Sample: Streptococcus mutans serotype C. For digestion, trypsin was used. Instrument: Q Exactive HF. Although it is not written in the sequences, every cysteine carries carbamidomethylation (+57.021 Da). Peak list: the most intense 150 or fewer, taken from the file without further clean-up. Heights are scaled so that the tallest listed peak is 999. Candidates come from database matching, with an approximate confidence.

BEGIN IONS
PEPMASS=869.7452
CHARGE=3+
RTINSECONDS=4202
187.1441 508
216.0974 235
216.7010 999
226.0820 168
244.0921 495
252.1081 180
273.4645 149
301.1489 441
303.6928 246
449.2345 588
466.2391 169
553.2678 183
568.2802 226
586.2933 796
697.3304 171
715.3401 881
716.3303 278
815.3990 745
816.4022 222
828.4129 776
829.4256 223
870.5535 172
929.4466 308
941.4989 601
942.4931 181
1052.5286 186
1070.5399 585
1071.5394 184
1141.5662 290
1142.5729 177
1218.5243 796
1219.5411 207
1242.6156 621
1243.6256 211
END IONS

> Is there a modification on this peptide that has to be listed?
No, none to report.

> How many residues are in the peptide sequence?
The peptide has 23 residues.

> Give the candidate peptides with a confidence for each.
TLNHSYVNSSDFTAELLEHTNSK 99%

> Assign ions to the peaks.
187.1441: a2, 216.0974: int(TN), 252.1081: int(NH), 301.1489: int(VNS), 449.2345: y4, 466.2391: b4, 553.2678: b5, 568.2802: y5-18, 586.2933: y5, 697.3304: y6-18, 715.3401: y6, 716.3303: b6, 815.3990: b7, 816.4022: b7+i, 828.4129: y7, 929.4466: b8, 941.4989: y8, 1052.5286: y9-18, 1070.5399: y9, 1071.5394: y9+i, 1141.5662: y10, 1142.5729: y10+i, 1218.5243: b11, 1242.6156: y11, 1243.6256: y11+i

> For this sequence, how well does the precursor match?
m/z calculated: 869.7489. Resulting error: -4.3 ppm.

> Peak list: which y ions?
y4, y5, y6, y7, y8, y9, y10 and y11.

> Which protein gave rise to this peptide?
LTA synthase family protein (IGS65_003970, A0AAX1K4I7), residues 767 to 789; number of other genes with the same peptide: 1.

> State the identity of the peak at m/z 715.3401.
The ion observed at m/z 715.3401 is y6. It represents the last 6 residues (EHTNSK), charge 1+.